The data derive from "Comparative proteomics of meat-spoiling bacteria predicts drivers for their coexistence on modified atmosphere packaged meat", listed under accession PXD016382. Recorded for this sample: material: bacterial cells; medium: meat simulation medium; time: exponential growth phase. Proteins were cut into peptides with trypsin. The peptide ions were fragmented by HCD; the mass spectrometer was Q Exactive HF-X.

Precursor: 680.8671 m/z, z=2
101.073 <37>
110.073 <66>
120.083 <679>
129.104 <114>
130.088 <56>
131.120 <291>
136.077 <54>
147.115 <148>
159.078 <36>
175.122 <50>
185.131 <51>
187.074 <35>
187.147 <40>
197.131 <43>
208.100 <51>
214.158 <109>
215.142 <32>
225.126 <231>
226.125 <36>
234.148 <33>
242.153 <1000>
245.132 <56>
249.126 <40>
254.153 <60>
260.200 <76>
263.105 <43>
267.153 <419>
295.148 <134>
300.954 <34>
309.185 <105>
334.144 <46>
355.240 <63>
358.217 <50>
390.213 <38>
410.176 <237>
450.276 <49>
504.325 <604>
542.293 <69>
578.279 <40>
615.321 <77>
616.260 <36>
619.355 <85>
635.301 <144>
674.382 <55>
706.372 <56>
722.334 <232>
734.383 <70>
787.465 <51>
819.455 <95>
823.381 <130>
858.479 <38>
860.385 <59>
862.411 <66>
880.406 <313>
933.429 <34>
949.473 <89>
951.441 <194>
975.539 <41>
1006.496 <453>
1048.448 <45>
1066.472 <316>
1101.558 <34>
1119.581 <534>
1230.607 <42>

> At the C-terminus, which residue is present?
K (lysine).

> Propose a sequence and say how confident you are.
IQIGSQDDPFIK
Probability correct: 99%

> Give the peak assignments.
imm(Q) = 101.073, imm(F) = 120.083, y1-H2O = 129.104, y1-NH3 = 130.088, y1 = 147.115, a2 = 214.158, b2-NH3 = 225.126, b2 = 242.153, int(PF) = 245.132, y2 = 260.200, b3 = 355.240, int(PFI) = 358.217, y4 = 504.325, y11-H2O(2+) = 615.321, y5 = 619.355, y6 = 734.383, y8 = 949.473, y9 = 1006.496, y10 = 1119.581, y11-NH3 = 1230.607